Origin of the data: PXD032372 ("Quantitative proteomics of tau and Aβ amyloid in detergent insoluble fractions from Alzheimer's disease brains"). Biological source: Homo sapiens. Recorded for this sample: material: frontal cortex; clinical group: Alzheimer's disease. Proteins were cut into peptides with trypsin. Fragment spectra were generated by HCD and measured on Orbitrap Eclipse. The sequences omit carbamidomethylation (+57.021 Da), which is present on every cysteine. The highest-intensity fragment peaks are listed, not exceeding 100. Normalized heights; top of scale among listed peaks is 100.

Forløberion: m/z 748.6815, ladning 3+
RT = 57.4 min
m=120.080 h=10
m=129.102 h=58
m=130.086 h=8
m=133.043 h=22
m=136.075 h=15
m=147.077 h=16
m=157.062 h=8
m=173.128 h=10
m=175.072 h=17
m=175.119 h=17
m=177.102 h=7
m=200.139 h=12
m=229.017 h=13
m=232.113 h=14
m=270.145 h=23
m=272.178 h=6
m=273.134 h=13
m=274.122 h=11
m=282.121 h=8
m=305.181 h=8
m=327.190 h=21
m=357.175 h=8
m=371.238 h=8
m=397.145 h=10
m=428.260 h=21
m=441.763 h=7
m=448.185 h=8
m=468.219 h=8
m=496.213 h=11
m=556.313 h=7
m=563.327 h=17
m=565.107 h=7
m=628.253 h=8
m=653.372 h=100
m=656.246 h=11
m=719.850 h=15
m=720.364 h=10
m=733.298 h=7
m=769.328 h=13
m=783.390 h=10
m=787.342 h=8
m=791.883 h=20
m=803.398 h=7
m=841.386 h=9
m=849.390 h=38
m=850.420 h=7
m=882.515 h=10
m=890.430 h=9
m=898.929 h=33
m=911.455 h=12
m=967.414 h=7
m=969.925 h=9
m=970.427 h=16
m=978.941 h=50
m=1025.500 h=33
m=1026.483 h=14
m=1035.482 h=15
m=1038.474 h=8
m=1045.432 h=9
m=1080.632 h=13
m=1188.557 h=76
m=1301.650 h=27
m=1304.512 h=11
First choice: SSLCVN(+0.98)GSHIYNEEPQGPVR, high
Modifications: deamidation on N6; Theoretical neutral mass: 2243.0277 Da; Share of listed intensity explained: 65%; Bond coverage: 15 of 19; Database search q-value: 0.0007; Protein match: Rab11 family-interacting protein 5 (RAB11FIP5, Q9BXF6); Measured neutral mass: 2243.023 Da
Peak identities:
ion	m/z
y1	175.12
y3	371.24
y4	428.26
y5	556.31
y6	653.37
y6^2+	327.19
y8	911.46
y9	1025.50
y10	1188.56
y11	1301.65
y12^2+	719.85
y14^2+	791.88
y15^2+	849.39
y16^2+	898.93
y17^2+	978.94
b2	175.07
b4	448.19
y16-NH3^2+	890.43
y17-H2O^2+	969.93
y17-NH3^2+	970.43
y18-H2O^2+	1026.48
b2-H2O	157.06
b3-H2O	270.15
b10-H2O	1038.47
b14-H2O^2+	787.34
a2	147.08
internal-LC	274.12
internal-GSH	282.12
internal-N(+0.98)GSH	397.15
immonium C(cam)	133.04
immonium Y	136.08